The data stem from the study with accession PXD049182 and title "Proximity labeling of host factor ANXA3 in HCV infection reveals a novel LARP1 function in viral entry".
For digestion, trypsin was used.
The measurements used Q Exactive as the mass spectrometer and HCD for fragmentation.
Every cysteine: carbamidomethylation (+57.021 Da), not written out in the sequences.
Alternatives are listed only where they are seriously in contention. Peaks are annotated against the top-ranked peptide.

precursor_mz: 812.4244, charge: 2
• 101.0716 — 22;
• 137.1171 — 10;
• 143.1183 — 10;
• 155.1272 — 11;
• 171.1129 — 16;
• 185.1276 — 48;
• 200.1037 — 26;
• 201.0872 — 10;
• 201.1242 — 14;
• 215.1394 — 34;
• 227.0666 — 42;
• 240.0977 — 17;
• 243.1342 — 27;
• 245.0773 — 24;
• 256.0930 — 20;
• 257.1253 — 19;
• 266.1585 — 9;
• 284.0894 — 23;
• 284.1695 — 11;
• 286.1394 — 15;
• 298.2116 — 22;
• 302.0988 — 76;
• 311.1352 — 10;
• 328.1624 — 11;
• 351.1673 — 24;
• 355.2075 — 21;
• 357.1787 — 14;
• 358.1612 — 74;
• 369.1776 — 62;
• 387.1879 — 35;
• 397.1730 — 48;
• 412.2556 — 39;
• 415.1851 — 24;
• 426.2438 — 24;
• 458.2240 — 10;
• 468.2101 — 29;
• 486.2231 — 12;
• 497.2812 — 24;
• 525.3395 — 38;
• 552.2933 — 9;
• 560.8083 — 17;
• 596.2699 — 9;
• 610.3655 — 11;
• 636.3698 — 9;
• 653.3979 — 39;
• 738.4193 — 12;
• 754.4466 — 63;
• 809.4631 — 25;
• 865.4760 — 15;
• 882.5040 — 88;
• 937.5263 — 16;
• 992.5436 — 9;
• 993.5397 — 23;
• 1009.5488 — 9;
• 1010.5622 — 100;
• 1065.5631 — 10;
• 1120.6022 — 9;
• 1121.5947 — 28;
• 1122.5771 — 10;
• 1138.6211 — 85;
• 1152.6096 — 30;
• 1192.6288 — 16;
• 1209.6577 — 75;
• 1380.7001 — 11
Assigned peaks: 1010.5622 = y8, 882.5040 = y7, 1138.6211 = y9, 302.0988 = b3, 1209.6577 = y10, 754.4466 = y6, 397.1730 = b4-H2O, 185.1276 = y1, 227.0666 = b2-H2O, 412.2556 = y3, 653.3979 = y5, 525.3395 = y4, 387.1879 = a4, 468.2101 = b5-H2O, 1121.5947 = y9-NH3, 200.1037 = int(AQ), 415.1851 = b4, 245.0773 = b2, 993.5397 = y8-NH3, 284.0894 = b3-H2O, 298.2116 = y2, 101.0716 = immonium Q, 257.1253 = int(QQ), 560.8083 = y9-H2O 2+, 171.1129 = int(GL), 1192.6288 = y10-NH3, 286.1394 = int(DGL), 865.4760 = y7-NH3, 357.1787 = int(DGLA), 486.2231 = b5, 328.1624 = int(AQQ), 143.1183 = int(GL-CO), 458.2240 = a5, 596.2699 = b6-H2O, 992.5436 = y8-H2O, 1120.6022 = y9-H2O, 636.3698 = y5-NH3
Candidates:
* EDGLAQQQTQLNLR(+10) (99%)
Modifications: a heavy SILAC label on R14 | Monoisotopic mass: 1622.8252 Da | Mass error: +5.6 ppm | Explained intensity: 69% | Neutral mass: 1622.834 Da | Order not fixed by the main ion series: E1-D2